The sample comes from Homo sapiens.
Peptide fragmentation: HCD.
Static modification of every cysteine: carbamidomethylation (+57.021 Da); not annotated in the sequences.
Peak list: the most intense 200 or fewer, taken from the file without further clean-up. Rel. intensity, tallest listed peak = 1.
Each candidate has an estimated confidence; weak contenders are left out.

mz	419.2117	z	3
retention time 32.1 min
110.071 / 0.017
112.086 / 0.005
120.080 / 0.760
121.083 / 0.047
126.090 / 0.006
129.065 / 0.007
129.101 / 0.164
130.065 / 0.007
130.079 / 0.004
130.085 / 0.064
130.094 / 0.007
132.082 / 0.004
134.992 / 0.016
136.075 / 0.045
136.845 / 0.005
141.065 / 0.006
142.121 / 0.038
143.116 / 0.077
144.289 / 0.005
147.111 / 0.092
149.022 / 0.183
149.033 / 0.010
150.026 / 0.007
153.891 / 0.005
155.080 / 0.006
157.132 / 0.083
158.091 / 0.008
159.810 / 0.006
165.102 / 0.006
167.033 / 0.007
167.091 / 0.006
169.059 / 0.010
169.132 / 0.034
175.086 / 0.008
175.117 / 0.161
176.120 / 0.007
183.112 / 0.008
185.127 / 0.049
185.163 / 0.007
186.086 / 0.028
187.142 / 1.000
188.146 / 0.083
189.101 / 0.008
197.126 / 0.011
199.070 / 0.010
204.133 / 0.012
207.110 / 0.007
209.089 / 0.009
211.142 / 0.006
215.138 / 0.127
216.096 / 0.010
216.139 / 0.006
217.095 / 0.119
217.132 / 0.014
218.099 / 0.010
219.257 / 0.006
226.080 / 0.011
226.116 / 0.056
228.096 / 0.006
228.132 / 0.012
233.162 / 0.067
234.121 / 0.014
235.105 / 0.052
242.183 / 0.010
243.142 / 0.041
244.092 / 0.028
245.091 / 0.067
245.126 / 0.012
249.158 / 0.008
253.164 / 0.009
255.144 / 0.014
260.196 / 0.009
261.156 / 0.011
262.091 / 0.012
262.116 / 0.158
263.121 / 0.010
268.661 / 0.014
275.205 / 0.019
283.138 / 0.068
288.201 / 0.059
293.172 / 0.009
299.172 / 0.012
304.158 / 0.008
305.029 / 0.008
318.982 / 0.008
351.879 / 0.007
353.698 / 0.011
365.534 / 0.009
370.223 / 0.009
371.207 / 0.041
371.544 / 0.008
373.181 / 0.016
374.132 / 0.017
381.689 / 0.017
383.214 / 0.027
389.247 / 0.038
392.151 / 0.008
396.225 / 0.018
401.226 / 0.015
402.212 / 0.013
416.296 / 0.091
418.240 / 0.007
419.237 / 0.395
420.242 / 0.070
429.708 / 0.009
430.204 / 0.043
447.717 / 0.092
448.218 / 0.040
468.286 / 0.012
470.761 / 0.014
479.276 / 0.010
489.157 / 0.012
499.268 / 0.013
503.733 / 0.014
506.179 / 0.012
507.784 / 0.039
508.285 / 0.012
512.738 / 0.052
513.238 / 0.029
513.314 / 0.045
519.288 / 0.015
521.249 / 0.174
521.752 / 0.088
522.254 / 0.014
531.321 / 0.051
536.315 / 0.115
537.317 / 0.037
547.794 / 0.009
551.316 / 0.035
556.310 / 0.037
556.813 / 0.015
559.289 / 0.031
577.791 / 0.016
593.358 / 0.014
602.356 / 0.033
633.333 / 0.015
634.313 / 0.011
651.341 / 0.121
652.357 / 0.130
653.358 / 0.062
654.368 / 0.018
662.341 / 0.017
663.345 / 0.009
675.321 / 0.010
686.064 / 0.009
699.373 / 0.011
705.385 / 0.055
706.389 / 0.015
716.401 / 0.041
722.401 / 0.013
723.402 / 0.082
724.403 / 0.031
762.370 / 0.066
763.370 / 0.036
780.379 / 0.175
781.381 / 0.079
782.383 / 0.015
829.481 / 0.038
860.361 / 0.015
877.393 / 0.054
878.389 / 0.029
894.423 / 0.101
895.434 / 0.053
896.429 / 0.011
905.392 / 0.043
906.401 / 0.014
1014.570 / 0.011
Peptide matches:
1. TLFNEDFNKK - very strong
Mods: none
Formula: C57H86N14O18
Calculated monoisotopic mass: 1254.6245 Da
Precursor error: -8.9 ppm
Share of listed intensity explained: 55%
Protein match: Heat shock transcription factor, Y-linked (HSFY1, Q96LI6)
Neutral mass: 1254.613 Da
Order not shown by the fragments: none
Peak annotations: immonium F 120.08; immonium F M+1 121.08; y1-H2O+ 129.10; y1-NH3+ 130.09; y1+ 147.11; a2+ 187.14; a2+ M+1 188.15; b2-H2O+ 197.13; b2+ 215.14; internal NE-CO 216.10; b2+ M+1 216.14; internal NE-H2O 226.08; internal LF-CO 233.16; internal FN-CO 234.12; internal NK 243.14; internal NE 244.09; internal LF 261.16; internal FN 262.12; internal FN M+1 263.12; y4++ 268.66; y2+ 275.21; y6-H2O++ 381.69; y3+ 389.25; y7++ 447.72; y7++ M+1 448.22; y8-NH3++ 512.74; y8-NH3++ M+1 513.24; y4-NH3+ 519.29; y8++ 521.25; y8++ M+1 521.75; y8++ M+2 522.25; y4+ 536.32; y4+ M+1 537.32; y9++ 577.79; y5-H2O+ 633.33; y5-NH3+ 634.31; y5+ 651.34; y6-H2O+ 762.37; y6-H2O+ M+1 763.37; y6+ 780.38; y6+ M+1 781.38; y6+ M+2 782.38; y7-NH3+ 877.39; y7-NH3+ M+1 878.39; y7+ 894.42; y7+ M+1 895.43